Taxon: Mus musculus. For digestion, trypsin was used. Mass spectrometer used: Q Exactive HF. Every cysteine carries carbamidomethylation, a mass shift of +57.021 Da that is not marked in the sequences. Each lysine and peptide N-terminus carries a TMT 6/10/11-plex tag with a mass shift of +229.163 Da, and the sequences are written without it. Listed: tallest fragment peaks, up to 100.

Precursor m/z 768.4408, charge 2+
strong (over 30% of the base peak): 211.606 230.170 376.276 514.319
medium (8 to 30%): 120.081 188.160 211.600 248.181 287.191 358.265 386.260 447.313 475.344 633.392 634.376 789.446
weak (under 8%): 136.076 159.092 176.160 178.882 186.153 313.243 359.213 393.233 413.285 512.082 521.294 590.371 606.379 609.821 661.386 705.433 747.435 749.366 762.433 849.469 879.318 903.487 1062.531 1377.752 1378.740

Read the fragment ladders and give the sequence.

The precursor at m/z 768.4408, charge 2+, has a neutral mass of 1534.867 Da.

y series, reading in from the C-terminus, initial value water plus a proton (19.018):
y1 376.276: +357.258 = K(+229.16)
y2 447.313: +71.037 = A
y3 633.392: +186.079 = W
y4 747.435: +114.043 = N
Final y -> MH+: 788.44 = a gap that this step does not resolve

Here is the b series, read from the N-terminus and starting from a proton (1.007):
b1 287.191: +286.184 = G with the terminal +229.16
b2 386.260: +99.069 = V
b3 514.319: +128.059 = Q
b4 661.386: +147.067 = F
b5 789.446: +128.060 = Q
b6 903.487: +114.041 = N
End of the b ladder to MH+ - H2O: 614.38 = a gap that this step does not resolve

The spectrum is assigned to GVQFQNWAK, calculated mass 1534.866 Da.

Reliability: confident
Peak identities:
376.276,y1
447.313,y2
633.392,y3
747.435,y4
287.191,b1
386.260,b2
514.319,b3
661.386,b4
789.446,b5
903.487,b6
358.265,a2
120.081,imm(F)
159.092,imm(W)
230.170,whole tag